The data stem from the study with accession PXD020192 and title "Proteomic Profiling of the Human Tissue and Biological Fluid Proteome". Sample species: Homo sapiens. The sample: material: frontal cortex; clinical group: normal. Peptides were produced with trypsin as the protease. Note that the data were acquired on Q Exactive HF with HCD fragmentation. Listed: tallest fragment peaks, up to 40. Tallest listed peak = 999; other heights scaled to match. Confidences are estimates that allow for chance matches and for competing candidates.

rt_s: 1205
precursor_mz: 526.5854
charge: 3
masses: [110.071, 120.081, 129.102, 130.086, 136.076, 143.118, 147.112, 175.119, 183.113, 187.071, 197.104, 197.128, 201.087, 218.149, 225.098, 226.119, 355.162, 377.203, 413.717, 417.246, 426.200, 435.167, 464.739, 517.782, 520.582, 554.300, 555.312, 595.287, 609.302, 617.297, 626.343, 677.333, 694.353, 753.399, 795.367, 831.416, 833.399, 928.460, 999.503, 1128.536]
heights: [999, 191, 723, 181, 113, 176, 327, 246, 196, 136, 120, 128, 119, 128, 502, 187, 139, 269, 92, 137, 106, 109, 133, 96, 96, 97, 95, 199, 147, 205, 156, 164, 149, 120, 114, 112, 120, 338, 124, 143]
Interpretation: HSPQEAPHVQYER - 0.99
Formula: C68H100N22O22
Calculated mass: 1576.7383 Da
Error: -2.5 ppm
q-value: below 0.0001
Taxon: Homo sapiens
Observed mass: 1576.734 Da
Stretches of unproven order: H1-S2, P3-Q4, Q10-E12
Explained peaks: y1 at 175.119, y4 at 595.287, y5 at 694.353, y6 at 831.416, y7 at 928.460, y7++ at 464.739, y8 at 999.503, y9 at 1128.536, y11++ at 677.333, b2 at 225.098, a2 at 197.104, parent-H2O+++ at 520.582, int EA at 201.087, int PQ at 226.119, int PQE at 355.162, int PQEA at 426.200, imm(H) at 110.071, imm(Y) at 136.076